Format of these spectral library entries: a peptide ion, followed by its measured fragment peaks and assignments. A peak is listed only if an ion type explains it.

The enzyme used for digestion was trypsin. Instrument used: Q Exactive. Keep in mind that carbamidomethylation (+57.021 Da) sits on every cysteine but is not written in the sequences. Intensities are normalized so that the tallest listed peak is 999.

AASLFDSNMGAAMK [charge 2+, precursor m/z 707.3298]
115.087: 384 = a2
120.081: 589 = Imm-F
129.102: 352 = y1-H2O
130.086: 238 = y1-NH3
143.082: 650 = b2
147.113: 384 = y1
159.076: 60 = internal AS
173.129: 695 = internal SL-CO
183.113: 53 = internal SL-H2O
201.123: 330 = internal SL
212.103: 679 = b3-H2O
230.114: 865 = b3
235.108: 999 = internal FD-CO
263.103: 137 = internal FD
278.153: 161 = y2
325.187: 318 = b4-H2O
349.190: 275 = y3
420.228: 123 = y4
477.249: 412 = y5
608.290: 166 = y6
722.331: 111 = y7
809.364: 423 = y8
924.391: 656 = y9
1071.459: 927 = y10
1184.544: 103 = y11
1271.574: 136 = y12
Confidence: 99%

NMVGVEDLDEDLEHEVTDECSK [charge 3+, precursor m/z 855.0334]
201.123: 41 = internal VT
218.096: 999 = a2
229.064: 70 = b2-NH3
229.118: 52 = internal VE
234.145: 160 = y2
245.077: 152 = internal ED
246.090: 920 = b2
256.165: 58 = internal VGV
267.109: 40 = internal EH
286.140: 32 = internal GVE
327.148: 36 = b3-H2O
328.132: 62 = b3-NH3
344.145: 66 = internal VED
345.159: 585 = b3
358.161: 36 = internal EDL
385.154: 37 = b4-NH3
394.175: 213 = y3
401.166: 60 = internal GVED
402.181: 69 = b4
473.188: 107 = internal EDLD
505.208: 33 = y4-H2O
523.218: 245 = y4
638.244: 46 = y5
739.293: 229 = y6
838.360: 114 = y7
967.402: 193 = y8
1086.451: 34 = y9-H2O
1104.461: 208 = y9
1233.502: 127 = y10
1346.590: 64 = y11
1461.611: 44 = y12
1462.621: 47 = y12 M+1
1705.681: 38 = y14
Confidence: 99%